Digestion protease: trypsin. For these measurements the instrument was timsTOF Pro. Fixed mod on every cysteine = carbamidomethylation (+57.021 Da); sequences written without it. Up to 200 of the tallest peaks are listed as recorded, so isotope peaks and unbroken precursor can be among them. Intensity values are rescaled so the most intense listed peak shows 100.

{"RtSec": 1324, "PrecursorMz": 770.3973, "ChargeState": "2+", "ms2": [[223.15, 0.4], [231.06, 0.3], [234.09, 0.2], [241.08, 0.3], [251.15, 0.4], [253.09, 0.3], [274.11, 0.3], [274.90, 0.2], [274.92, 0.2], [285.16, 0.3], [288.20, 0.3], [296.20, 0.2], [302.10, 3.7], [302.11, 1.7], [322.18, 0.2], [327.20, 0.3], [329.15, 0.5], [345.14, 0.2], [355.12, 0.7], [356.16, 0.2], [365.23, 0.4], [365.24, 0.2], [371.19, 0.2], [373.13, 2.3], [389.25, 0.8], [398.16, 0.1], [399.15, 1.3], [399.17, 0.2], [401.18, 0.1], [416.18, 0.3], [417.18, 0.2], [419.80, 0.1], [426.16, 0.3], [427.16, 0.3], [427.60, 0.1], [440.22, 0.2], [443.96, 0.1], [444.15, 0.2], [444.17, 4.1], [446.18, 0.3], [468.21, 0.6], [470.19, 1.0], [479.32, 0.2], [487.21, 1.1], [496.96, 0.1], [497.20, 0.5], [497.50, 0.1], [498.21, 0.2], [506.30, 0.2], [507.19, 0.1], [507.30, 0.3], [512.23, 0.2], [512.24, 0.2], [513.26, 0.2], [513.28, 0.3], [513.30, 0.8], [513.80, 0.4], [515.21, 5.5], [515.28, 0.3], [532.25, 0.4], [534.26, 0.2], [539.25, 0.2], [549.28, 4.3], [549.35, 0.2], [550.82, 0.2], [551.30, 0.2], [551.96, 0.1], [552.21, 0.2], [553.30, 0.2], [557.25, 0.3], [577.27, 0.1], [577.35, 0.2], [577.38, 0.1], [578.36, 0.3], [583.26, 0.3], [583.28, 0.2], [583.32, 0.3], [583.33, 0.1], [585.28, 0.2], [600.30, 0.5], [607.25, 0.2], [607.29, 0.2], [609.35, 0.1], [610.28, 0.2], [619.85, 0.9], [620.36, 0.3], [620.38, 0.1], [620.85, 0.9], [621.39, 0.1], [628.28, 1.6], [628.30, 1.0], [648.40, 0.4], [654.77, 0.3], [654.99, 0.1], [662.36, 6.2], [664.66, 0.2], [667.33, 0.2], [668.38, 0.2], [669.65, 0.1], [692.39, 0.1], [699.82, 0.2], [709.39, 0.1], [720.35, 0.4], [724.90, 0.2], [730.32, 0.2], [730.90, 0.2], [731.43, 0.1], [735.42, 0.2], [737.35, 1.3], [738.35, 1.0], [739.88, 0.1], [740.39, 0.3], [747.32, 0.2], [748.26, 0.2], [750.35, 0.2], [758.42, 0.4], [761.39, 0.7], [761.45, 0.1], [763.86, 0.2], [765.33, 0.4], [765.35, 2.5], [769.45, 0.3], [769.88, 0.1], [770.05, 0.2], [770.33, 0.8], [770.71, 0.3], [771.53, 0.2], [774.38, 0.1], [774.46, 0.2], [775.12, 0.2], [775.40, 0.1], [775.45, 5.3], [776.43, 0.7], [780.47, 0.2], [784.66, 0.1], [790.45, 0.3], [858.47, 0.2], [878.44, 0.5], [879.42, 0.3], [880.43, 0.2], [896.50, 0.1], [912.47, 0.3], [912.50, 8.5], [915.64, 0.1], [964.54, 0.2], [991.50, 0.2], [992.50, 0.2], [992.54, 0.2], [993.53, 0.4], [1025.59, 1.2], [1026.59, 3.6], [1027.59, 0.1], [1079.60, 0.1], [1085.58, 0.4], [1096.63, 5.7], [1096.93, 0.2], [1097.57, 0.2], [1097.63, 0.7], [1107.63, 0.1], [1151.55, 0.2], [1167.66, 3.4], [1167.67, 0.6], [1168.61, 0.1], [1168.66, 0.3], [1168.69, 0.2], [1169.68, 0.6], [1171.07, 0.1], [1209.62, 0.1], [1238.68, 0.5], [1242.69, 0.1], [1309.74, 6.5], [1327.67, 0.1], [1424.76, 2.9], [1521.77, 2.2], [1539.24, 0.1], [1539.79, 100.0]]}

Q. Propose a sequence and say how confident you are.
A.
1) DDAAAALHLLCTLR (0.99)

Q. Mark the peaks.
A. {"1539.79": "prec", "912.50": "y(7)", "1309.74": "y(12)", "662.36": "y(5)", "1096.63": "y(9)", "515.21": "b(6)", "775.45": "y(6)", "549.28": "y(4)", "444.17": "b(5)", "302.10": "b(3)", "1167.66": "y(10)", "1424.76": "y(13)", "765.35": "b(8)", "373.13": "b(4)", "737.35": "a(8)", "1025.59": "y(8)", "487.21": "a(6)", "628.30": "b(7)", "738.35": "a(8) M+1", "619.85": "y(11)^2", "389.25": "y(3)", "513.30": "y(8)^2", "1097.63": "y(9) M+1", "355.12": "b(4)-18", "761.39": "prec-18^2", "600.30": "a(7)", "329.15": "int(DAAA)", "878.44": "b(9)", "497.20": "b(6)-18", "513.80": "y(8)^2 M+1", "532.25": "y(4)-17", "758.42": "y(6)-17", "426.16": "b(5)-18", "288.20": "y(2)", "416.18": "a(5)", "1168.66": "y(10) M+1", "327.20": "int(AAAL)", "620.36": "y(11)^2 M+1", "231.06": "b(2)", "1151.55": "b(11)", "610.28": "b(7)-18", "322.18": "int(ALH)", "1079.60": "y(9)-17"}

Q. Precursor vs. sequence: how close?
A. Using the theoretical m/z of 770.4010, one obtains an error of -4.8 ppm.

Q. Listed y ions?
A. y2, y3, y4, y5, y6, y7, y8, y9, y10, y11, y12 and y13.

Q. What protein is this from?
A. NAD-dependent epimerase/dehydratase (Amuc_0069, B2ULC5), residues 190 to 203.